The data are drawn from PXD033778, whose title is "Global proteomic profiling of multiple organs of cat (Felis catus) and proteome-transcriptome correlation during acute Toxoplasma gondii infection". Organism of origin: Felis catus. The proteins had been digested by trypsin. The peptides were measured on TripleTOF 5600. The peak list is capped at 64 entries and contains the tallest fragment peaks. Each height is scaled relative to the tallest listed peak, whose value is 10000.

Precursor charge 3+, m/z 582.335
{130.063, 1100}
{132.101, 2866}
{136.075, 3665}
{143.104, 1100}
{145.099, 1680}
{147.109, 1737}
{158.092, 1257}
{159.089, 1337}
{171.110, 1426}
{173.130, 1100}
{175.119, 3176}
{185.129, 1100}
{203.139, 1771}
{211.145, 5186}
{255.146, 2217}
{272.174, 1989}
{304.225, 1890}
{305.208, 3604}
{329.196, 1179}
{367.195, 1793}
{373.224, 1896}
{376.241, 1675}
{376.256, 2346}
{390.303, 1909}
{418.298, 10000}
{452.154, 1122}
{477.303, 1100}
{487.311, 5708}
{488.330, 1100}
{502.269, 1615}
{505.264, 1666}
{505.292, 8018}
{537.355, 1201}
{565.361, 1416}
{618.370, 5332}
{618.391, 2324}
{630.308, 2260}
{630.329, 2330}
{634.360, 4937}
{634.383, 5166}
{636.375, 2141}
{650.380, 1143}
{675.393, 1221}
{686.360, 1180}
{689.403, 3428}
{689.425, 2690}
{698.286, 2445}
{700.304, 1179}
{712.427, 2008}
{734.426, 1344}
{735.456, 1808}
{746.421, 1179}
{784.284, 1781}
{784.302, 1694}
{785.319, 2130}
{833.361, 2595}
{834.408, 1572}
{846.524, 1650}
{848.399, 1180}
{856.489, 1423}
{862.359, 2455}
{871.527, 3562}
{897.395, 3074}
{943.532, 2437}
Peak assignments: [(175.119, "y1 +R"), (272.174, "y2 +P"), (373.224, "y3 +T"), (502.269, "y4 +E"), (630.329, "y5 +Q"), (856.489, "y7 +LL"), (943.532, "y8 +S"), (376.256, "b1 +[+304.2054]-A"), (505.292, "b2 +E"), (618.370, "b3 +L"), (689.403, "b4 +A"), (158.092, "y1-NH3"), (255.146, "y2-NH3"), (871.527, "b6-H2O"), (477.303, "a2")]
Match: [+304.2054]-AELALSLLQETPR
Conf.: 99%
Molecular formula: C70[13C]7H133N20[15N]O24; Explained intensity: 28%; Protein match: RBR-type E3 ubiquitin transferase (RNF31, A0ABI8A0W3); Residues: 667-679; Stretches of unproven order: none